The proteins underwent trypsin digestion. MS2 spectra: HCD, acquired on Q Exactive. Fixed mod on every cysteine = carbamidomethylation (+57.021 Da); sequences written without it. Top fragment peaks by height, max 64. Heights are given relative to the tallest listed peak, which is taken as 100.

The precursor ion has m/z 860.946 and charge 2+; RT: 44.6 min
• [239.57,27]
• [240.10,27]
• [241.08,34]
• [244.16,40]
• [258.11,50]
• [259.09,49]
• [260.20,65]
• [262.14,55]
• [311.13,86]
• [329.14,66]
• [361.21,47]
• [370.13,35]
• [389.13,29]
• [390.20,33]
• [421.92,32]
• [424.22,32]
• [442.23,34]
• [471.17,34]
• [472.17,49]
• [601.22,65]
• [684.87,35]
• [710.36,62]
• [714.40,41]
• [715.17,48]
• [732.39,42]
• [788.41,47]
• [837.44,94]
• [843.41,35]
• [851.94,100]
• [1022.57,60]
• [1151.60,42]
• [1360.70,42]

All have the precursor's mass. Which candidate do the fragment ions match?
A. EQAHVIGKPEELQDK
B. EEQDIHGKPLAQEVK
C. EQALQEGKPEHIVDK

EQALQEGKPEHIVDK, listed as C.

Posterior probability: 99%
Peaks accounted for:
240.10  b2-H2O
241.08  b2-NH3
258.11  b2
262.14  y2
311.13  b3-H2O
329.14  b3
361.21  y3
424.22  b4-H2O
442.23  b4
732.39  y13 2+
837.44  y7
851.94  precursor-H2O 2+
1022.57  y9
1151.60  y10
1360.70  b12